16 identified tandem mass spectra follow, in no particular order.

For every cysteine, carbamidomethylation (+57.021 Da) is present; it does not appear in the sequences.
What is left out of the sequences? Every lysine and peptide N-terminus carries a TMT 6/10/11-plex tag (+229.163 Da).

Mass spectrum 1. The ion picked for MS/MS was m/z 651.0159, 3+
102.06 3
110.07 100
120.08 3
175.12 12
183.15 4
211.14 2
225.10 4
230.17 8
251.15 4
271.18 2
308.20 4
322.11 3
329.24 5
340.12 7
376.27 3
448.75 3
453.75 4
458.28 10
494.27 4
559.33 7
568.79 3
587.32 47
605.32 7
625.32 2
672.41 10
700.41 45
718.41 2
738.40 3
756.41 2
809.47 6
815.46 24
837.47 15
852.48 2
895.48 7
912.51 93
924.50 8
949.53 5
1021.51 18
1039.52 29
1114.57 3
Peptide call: VEELHSDPPIWMLR (99%)
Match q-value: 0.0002 | Stretches of unproven order: W11-L13
Fragment matches: 102.06 = Imm-E, 110.07 = Imm-H, 175.12 = y1, 183.15 = PI-CO internal, 211.14 = PI internal, 225.10 = HS internal, 230.17 = whole tag, 251.15 = LH internal, 271.18 = y2-NH3, 308.20 = PPI internal, 322.11 = HSD-H2O internal, 329.24 = b1, 340.12 = HSD internal, 453.75 = b6-H2O 2+, 458.28 = b2, 494.27 = PPIW internal, 559.33 = a3, 568.79 = b8 2+, 587.32 = b3, 605.32 = y4, 625.32 = PPIWM internal, 672.41 = a4, 700.41 = b4, 718.41 = y5, 738.40 = PPIWML internal, 809.47 = a5, 815.46 = y6, 837.47 = b5, 895.48 = y7-NH3, 912.51 = y7, 924.50 = b6, 1021.51 = b7-H2O, 1039.52 = b7, 1114.57 = y9

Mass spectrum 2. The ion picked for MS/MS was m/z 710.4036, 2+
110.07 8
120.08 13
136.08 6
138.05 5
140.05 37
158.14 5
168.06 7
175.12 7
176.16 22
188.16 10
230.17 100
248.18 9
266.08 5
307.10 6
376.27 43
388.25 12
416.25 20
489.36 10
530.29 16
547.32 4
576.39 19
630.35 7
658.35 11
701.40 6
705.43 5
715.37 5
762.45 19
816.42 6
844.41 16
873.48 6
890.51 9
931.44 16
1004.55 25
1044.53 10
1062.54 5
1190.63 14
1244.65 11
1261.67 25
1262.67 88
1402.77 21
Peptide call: WNQGESIK (99%)
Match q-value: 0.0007 | Stretches of unproven order: none
Fragment matches: 230.17 = whole tag, 376.27 = y1, 388.25 = a1, 416.25 = b1, 489.36 = y2, 530.29 = b2, 576.39 = y3, 630.35 = a3, 658.35 = b3, 701.40 = prec-H2O 2+, 705.43 = y4, 715.37 = b4, 762.45 = y5, 816.42 = a5, 844.41 = b5, 873.48 = y6-NH3, 890.51 = y6, 931.44 = b6, 1004.55 = y7, 1044.53 = b7

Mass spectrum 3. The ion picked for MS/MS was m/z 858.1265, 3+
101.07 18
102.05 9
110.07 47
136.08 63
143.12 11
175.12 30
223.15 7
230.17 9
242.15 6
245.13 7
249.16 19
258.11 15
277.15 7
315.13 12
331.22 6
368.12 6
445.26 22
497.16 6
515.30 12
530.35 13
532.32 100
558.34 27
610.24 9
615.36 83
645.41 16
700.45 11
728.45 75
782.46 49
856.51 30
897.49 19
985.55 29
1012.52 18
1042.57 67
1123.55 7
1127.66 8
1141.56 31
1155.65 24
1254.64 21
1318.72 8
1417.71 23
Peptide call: TNIGLQEGIYIEDDHIPFLR (99%)
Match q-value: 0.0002 | Stretches of unproven order: P17-L19
Fragment matches: 101.07 = Imm-Q, 102.05 = Imm-E, 110.07 = Imm-H, 136.08 = Imm-Y, 175.12 = y1, 230.17 = whole tag, 242.15 = LQ internal, 245.13 = PF internal, 249.16 = IY-CO internal, 258.11 = QE internal, 277.15 = IY internal, 315.13 = QEG internal, 331.22 = b1, 368.12 = DDH internal, 445.26 = b2, 497.16 = EDDH internal, 515.30 = y4-NH3, 530.35 = a3, 532.32 = y4, 558.34 = b3, 615.36 = b4, 645.41 = y5, 700.45 = a5, 728.45 = b5, 782.46 = y6, 856.51 = b6, 897.49 = y7, 985.55 = b7, 1012.52 = y8, 1042.57 = b8, 1123.55 = y9-H2O, 1127.66 = a9, 1141.56 = y9, 1155.65 = b9, 1254.64 = y10, 1318.72 = b10, 1417.71 = y11

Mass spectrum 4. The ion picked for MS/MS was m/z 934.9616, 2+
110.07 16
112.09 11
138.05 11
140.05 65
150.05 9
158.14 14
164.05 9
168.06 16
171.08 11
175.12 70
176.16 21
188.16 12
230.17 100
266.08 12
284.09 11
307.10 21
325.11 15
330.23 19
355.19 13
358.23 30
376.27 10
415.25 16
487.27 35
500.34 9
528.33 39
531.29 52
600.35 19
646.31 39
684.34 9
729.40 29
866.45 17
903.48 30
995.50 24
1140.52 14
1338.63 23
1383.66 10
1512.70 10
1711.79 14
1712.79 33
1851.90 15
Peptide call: QELEHELDDLNER (99%)
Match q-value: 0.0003 | Stretches of unproven order: L7-D8, L10-E12
Fragment matches: 110.07 = Imm-H, 112.09 = Imm-R-NH3, 175.12 = y1, 230.17 = whole tag, 330.23 = a1, 358.23 = b1, 487.27 = b2, 531.29 = y4, 600.35 = b3, 646.31 = y5, 729.40 = b4, 866.45 = b5, 995.50 = b6, 1140.52 = y9, 1338.63 = b9

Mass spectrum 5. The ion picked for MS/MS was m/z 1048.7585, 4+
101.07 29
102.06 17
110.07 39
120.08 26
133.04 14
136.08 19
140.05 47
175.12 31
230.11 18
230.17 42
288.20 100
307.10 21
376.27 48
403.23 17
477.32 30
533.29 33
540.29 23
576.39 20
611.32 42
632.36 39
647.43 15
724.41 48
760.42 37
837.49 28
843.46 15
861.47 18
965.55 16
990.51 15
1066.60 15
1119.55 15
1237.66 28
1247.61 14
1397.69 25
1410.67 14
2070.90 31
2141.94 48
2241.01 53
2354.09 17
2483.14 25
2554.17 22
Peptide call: TAMVQTEEQYTFCHDAVLEAIQCGNTQILAHDLR (99%)
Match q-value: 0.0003 | Stretches of unproven order: T1-M3, T11-D15, I21-Q22, G24-N25
Fragment matches: 101.07 = Imm-Q, 102.06 = Imm-E, 110.07 = Imm-H, 120.08 = Imm-F, 133.04 = Imm-C(cam), 136.08 = Imm-Y, 175.12 = y1, 230.11 = QT internal, 230.17 = whole tag, 288.20 = y2, 403.23 = y3, 533.29 = b3, 540.29 = y4, 611.32 = y5, 632.36 = b4, 724.41 = y6, 760.42 = b5, 837.49 = y7, 843.46 = b6-H2O, 861.47 = b6, 965.55 = y8, 990.51 = b7, 1066.60 = y9, 1119.55 = b8, 1237.66 = y11, 1247.61 = b9, 1397.69 = y12, 1410.67 = b10, 2070.90 = b15, 2141.94 = b16, 2241.01 = b17, 2354.09 = b18, 2483.14 = b19, 2554.17 = b20

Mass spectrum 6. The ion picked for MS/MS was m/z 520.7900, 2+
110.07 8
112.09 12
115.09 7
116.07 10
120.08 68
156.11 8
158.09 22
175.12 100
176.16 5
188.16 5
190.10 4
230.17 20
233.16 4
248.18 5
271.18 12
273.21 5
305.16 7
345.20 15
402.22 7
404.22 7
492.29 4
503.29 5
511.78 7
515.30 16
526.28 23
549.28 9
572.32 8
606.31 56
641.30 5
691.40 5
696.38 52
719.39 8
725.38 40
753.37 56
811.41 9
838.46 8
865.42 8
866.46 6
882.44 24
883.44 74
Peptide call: DGFGFIR (98%)
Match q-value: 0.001 | Stretches of unproven order: none
Fragment matches: 112.09 = Imm-R-NH3, 120.08 = Imm-F, 158.09 = y1-NH3, 175.12 = y1, 230.17 = whole tag, 271.18 = y2-NH3, 345.20 = b1, 402.22 = b2, 492.29 = y4, 511.78 = prec-H2O 2+, 549.28 = b3, 606.31 = b4, 696.38 = y6, 725.38 = a5, 753.37 = b5, 838.46 = a6, 866.46 = b6

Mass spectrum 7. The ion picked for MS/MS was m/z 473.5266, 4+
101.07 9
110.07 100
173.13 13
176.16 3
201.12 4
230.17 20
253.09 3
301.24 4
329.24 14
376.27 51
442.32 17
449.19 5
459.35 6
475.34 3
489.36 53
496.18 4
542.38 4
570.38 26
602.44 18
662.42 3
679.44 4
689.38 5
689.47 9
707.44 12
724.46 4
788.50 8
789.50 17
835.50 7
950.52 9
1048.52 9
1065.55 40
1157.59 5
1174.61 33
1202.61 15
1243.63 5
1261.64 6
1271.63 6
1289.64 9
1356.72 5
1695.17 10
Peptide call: VLQHQDDHSLLK (99%)
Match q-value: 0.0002 | Stretches of unproven order: none
Fragment matches: 101.07 = Imm-Q, 110.07 = Imm-H, 173.13 = SL-CO internal, 201.12 = SL internal, 230.17 = whole tag, 253.09 = DH internal, 301.24 = a1, 329.24 = b1, 376.27 = y1, 442.32 = b2, 489.36 = y2, 496.18 = HQDD internal, 542.38 = a3, 570.38 = b3, 602.44 = y3, 679.44 = a4, 689.47 = y4, 707.44 = b4, 835.50 = b5, 950.52 = b6, 1048.52 = b7-NH3, 1065.55 = b7, 1174.61 = a8, 1202.61 = b8, 1261.64 = a9, 1271.63 = b9-H2O, 1289.64 = b9

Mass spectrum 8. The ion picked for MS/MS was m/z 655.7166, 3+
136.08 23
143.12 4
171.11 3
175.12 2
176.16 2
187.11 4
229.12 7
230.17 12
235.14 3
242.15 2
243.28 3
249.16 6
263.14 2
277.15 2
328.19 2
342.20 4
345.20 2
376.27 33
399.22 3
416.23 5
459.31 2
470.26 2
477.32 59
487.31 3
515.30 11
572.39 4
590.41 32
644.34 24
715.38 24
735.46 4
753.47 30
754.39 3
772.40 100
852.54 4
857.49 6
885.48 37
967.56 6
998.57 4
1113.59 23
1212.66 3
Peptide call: DAVEAGILDVYLTK (99%)
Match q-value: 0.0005 | Stretches of unproven order: none
Fragment matches: 136.08 = Imm-Y, 143.12 = AV-CO internal, 171.11 = AV internal, 229.12 = VE internal, 230.17 = whole tag, 235.14 = VY-CO internal, 242.15 = AGI internal, 249.16 = YL-CO internal, 263.14 = VY internal, 277.15 = YL internal, 328.19 = LDV internal, 342.20 = ILD internal, 345.20 = b1, 376.27 = y1, 399.22 = GILD internal, 416.23 = b2, 459.31 = y2-H2O, 477.32 = y2, 487.31 = a3, 515.30 = b3, 572.39 = y3-H2O, 590.41 = y3, 644.34 = b4, 715.38 = b5, 735.46 = y4-H2O, 753.47 = y4, 754.39 = b6-H2O, 772.40 = b6, 852.54 = y5, 857.49 = a7, 885.48 = b7, 967.56 = y6, 998.57 = b8, 1113.59 = b9, 1212.66 = b10

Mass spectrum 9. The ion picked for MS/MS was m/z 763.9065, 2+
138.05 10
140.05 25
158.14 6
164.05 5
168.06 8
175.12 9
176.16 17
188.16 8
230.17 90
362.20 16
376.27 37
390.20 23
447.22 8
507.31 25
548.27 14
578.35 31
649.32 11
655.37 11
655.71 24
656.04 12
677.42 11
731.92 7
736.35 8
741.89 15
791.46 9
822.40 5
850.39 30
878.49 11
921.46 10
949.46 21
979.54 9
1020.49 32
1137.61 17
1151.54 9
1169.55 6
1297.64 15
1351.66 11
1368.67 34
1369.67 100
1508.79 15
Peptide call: CGTTSNVAMK (99%)
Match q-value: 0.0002 | Stretches of unproven order: none
Fragment matches: 230.17 = whole tag, 362.20 = a1, 376.27 = y1, 390.20 = b1, 447.22 = b2, 507.31 = y2, 548.27 = b3, 578.35 = y3, 649.32 = b4, 677.42 = y4, 736.35 = b5, 791.46 = y5, 822.40 = a6, 850.39 = b6, 878.49 = y6, 921.46 = a7, 949.46 = b7, 979.54 = y7, 1020.49 = b8, 1137.61 = y9, 1151.54 = b9

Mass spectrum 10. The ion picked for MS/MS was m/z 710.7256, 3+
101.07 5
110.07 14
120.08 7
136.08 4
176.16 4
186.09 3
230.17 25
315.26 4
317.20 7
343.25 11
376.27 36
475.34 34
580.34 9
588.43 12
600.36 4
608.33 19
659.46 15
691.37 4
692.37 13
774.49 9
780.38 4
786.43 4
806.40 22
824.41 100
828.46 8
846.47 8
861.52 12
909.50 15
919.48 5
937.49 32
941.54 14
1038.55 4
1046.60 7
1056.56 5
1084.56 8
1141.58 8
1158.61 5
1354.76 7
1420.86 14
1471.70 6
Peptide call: SPGHTDLFGQSDAIVK (99%)
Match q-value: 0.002 | Stretches of unproven order: P2-H4, T5-D6
Fragment matches: 101.07 = Imm-Q, 110.07 = Imm-H, 120.08 = Imm-F, 186.09 = GQ internal, 230.17 = whole tag, 317.20 = b1, 376.27 = y1, 475.34 = y2, 580.34 = a4, 588.43 = y3, 608.33 = b4, 659.46 = y4, 691.37 = b5-H2O, 774.49 = y5, 806.40 = b6-H2O, 824.41 = b6, 861.52 = y6, 909.50 = a7, 919.48 = b7-H2O, 937.49 = b7, 1046.60 = y8, 1056.56 = a8, 1084.56 = b8, 1141.58 = b9, 1471.70 = b12

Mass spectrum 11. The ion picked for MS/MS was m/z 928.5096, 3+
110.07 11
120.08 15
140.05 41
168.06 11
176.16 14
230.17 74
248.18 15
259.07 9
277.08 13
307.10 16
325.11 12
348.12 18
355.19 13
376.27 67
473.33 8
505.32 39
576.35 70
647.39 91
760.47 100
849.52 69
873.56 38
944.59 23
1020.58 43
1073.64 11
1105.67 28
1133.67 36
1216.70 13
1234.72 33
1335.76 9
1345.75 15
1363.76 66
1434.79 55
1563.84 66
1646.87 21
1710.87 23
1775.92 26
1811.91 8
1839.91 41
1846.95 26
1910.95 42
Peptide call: KFDGNITEAEM(ox)EAILAAEK (99%)
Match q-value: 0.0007 | Stretches of unproven order: K1-D3, G4-N5
Fragment matches: 120.08 = Imm-F, 230.17 = whole tag, 259.07 = EM(ox)-H2O internal, 277.08 = EM(ox) internal, 348.12 = AEM(ox) internal, 376.27 = y1, 505.32 = y2, 576.35 = y3, 647.39 = y4, 760.47 = y5, 849.52 = b3, 873.56 = y6, 944.59 = y7, 1020.58 = b5, 1073.64 = y8, 1105.67 = a6, 1133.67 = b6, 1216.70 = b7-H2O, 1234.72 = b7, 1335.76 = a8, 1345.75 = b8-H2O, 1363.76 = b8, 1434.79 = b9, 1563.84 = b10, 1646.87 = b11-CH4SO, 1710.87 = b11, 1775.92 = b12-CH4SO, 1811.91 = a12, 1839.91 = b12, 1846.95 = b13-CH4SO, 1910.95 = b13

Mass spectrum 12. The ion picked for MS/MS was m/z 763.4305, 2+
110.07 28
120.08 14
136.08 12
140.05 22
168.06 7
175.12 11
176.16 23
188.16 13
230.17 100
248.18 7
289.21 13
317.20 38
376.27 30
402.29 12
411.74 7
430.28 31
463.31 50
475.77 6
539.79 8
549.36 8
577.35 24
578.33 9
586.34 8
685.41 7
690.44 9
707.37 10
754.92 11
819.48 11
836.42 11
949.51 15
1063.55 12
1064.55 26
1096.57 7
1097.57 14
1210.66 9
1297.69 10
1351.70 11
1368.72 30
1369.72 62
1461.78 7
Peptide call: SLFLEEDSK (99%)
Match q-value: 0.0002 | Stretches of unproven order: none
Fragment matches: 120.08 = Imm-F, 230.17 = whole tag, 289.21 = a1, 317.20 = b1, 376.27 = y1, 402.29 = a2, 430.28 = b2, 463.31 = y2, 549.36 = a3, 577.35 = b3, 578.33 = y3, 690.44 = b4, 707.37 = y4, 819.48 = b5, 836.42 = y5, 1063.55 = b7, 1096.57 = y7

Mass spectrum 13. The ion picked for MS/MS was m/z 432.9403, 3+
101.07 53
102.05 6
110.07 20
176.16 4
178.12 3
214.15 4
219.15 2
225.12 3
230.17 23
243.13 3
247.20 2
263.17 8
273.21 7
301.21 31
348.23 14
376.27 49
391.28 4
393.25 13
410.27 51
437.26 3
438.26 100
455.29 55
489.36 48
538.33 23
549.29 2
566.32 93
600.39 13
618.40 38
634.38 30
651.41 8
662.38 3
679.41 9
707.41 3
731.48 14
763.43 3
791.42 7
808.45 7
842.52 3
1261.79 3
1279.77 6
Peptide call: AHQLELK (99%)
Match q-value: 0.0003 | Stretches of unproven order: none
Fragment matches: 101.07 = Imm-Q, 102.05 = Imm-E, 110.07 = Imm-H, 225.12 = LE-H2O internal, 230.17 = whole tag, 243.13 = LE internal, 273.21 = a1, 301.21 = b1, 376.27 = y1, 410.27 = a2, 438.26 = b2, 489.36 = y2, 538.33 = a3, 549.29 = b3-NH3, 566.32 = b3, 600.39 = y3-H2O, 618.40 = y3, 651.41 = a4, 662.38 = b4-NH3, 679.41 = b4, 731.48 = y4, 791.42 = b5-NH3, 808.45 = b5, 842.52 = y5-NH3

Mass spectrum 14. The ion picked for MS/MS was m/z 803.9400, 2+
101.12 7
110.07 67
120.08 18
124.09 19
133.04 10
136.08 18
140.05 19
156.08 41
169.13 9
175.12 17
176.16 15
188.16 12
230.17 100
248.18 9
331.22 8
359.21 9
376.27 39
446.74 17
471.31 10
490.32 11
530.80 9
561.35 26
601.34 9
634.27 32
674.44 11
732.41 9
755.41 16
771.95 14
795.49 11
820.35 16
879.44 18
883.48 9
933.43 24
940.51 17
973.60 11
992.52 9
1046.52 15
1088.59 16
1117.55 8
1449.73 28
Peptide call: ECDWLIANK (99%)
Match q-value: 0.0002 | Stretches of unproven order: C2-D3
Fragment matches: 133.04 = Imm-C(cam), 230.17 = whole tag, 331.22 = a1, 359.21 = b1, 376.27 = y1, 490.32 = y2, 561.35 = y3, 634.27 = b3, 674.44 = y4, 820.35 = b4, 933.43 = b5, 973.60 = y6, 1046.52 = b6, 1117.55 = b7

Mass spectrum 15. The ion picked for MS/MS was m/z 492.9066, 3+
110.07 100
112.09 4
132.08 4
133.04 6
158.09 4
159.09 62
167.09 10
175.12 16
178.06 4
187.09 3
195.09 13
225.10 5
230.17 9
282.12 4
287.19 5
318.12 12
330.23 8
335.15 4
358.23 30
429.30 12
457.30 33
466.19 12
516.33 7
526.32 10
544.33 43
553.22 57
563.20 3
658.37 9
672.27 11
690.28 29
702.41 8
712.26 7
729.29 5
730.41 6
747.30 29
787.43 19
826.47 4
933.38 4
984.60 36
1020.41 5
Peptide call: GAVSWGHSMCR (99%)
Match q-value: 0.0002 | Stretches of unproven order: none
Fragment matches: 110.07 = Imm-H, 112.09 = Imm-R-NH3, 133.04 = Imm-C(cam), 158.09 = y1-NH3, 159.09 = Imm-W, 167.09 = GH-CO internal, 175.12 = y1, 195.09 = GH internal, 225.10 = HS internal, 230.17 = whole tag, 282.12 = GHS internal, 287.19 = b1, 318.12 = y2-NH3, 330.23 = a2, 335.15 = y2, 358.23 = b2, 429.30 = a3, 457.30 = b3, 466.19 = y3, 516.33 = a4, 526.32 = b4-H2O, 544.33 = b4, 553.22 = y4, 672.27 = y5-H2O, 690.28 = y5, 702.41 = a5, 729.29 = y6-H2O, 730.41 = b5, 747.30 = y6, 787.43 = b6, 933.38 = y7, 1020.41 = y8

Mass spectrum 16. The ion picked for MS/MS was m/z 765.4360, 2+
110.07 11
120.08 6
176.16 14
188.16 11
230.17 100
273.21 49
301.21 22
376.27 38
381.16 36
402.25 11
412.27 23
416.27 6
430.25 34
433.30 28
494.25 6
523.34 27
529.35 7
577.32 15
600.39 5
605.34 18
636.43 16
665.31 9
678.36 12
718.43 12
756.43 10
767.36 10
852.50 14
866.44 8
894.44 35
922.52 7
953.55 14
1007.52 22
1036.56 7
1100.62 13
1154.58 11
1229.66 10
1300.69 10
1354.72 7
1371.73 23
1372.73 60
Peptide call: AEFTSEIFK (99%)
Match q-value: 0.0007 | Stretches of unproven order: S5-E6
Fragment matches: 120.08 = Imm-F, 230.17 = whole tag, 273.21 = a1, 301.21 = b1, 376.27 = y1, 402.25 = a2, 430.25 = b2, 523.34 = y2, 577.32 = b3, 636.43 = y3, 678.36 = b4, 756.43 = prec-H2O 2+, 852.50 = y5, 866.44 = a6, 894.44 = b6, 953.55 = y6, 1007.52 = b7, 1100.62 = y7, 1154.58 = b8, 1229.66 = y8

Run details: Origin (species): Nematostella vectensis. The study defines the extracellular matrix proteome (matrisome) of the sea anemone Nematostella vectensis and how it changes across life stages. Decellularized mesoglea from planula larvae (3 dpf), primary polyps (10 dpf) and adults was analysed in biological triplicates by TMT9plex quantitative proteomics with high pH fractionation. The peptides result from digestion with trypsin. Instrument of acquisition: Q Exactive.